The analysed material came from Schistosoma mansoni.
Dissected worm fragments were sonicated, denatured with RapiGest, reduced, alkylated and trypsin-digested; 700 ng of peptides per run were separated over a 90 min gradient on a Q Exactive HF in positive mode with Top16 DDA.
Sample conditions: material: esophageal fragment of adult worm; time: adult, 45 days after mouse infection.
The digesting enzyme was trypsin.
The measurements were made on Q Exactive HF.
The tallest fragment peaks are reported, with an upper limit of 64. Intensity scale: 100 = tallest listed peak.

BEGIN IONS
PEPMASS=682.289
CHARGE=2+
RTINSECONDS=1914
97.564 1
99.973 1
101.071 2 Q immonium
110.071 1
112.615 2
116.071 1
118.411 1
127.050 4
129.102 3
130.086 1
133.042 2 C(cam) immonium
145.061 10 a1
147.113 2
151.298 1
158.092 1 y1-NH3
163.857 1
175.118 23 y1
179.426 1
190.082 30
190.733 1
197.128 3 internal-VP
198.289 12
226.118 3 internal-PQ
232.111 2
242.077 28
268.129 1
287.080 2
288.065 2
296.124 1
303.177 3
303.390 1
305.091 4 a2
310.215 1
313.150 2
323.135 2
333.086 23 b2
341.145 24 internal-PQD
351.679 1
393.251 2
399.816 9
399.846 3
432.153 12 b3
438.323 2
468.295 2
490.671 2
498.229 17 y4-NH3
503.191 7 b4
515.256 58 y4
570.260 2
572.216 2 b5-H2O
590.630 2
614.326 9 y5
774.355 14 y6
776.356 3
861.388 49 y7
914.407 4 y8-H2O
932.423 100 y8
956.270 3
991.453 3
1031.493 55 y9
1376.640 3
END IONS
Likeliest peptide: [Carbamidomethyl]-DC[Carbamidomethyl]VASC[Carbamidomethyl]VPQDR
Match confidence: 85%
Alternative assignments: none in contention
Intensity explained: 74%
Bonds covered: 7 of 10
Protein: DIF_5 (B8Y6H3)
Neutral mass: 1362.563 Da
Order not fixed by the main ion series: D1-C2, P8-D10